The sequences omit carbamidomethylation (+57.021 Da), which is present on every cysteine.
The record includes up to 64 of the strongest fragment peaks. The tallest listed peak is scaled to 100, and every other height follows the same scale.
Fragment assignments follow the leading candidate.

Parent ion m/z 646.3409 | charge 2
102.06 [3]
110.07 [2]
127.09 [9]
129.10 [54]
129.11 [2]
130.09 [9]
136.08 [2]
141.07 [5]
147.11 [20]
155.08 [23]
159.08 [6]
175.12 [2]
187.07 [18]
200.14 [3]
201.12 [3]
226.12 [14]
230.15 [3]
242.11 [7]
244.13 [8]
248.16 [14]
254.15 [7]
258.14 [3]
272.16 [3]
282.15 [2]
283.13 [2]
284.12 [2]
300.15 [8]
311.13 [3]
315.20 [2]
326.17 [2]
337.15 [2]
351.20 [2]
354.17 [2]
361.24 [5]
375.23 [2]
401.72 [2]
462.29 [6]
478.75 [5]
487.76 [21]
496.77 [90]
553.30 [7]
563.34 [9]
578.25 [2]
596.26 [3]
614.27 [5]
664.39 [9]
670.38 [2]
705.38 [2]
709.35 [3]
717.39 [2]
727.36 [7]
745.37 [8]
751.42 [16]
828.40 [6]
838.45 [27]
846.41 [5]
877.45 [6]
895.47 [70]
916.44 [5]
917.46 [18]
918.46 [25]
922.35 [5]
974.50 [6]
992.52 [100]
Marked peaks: 147.11 -> y1; 248.16 -> y2; 361.24 -> y3; 462.29 -> y4; 563.34 -> y5; 664.39 -> y6; 751.42 -> y7; 838.45 -> y8; 895.47 -> y9; 992.52 -> y10; 496.77 -> y10++; 553.30 -> y11++; 187.07 -> b2; 300.15 -> b3; 129.10 -> y1-H2O; 130.09 -> y1-NH3; 230.15 -> y2-H2O; 877.45 -> y9-H2O; 974.50 -> y10-H2O; 487.76 -> y10-H2O++; 282.15 -> b3-H2O; 159.08 -> a2; 272.16 -> a3; 127.09 -> int(PG-CO); 155.08 -> int(PG); 242.11 -> int(PGS); 326.17 -> int(DLP)
Peptide: ADLPGSSTTTLTK
Confidence: very high
Alternative assignments: nothing close
Monoisotopic mass: 1290.6667 Da | Error: +0.4 ppm | Intensity explained: 76% | Precursor neutral mass: 1290.667 Da

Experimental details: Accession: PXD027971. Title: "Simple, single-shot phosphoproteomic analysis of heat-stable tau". Species listed for the study: Macaca mulatta and Rattus norvegicus. Sample details: material: dorsolateral prefrontal cortex; time: 7 years of age; age group: young; extract: heat-stable fraction, total lysate (unenriched). The peptides result from digestion with trypsin. The experiment used Q Exactive as its mass spectrometer.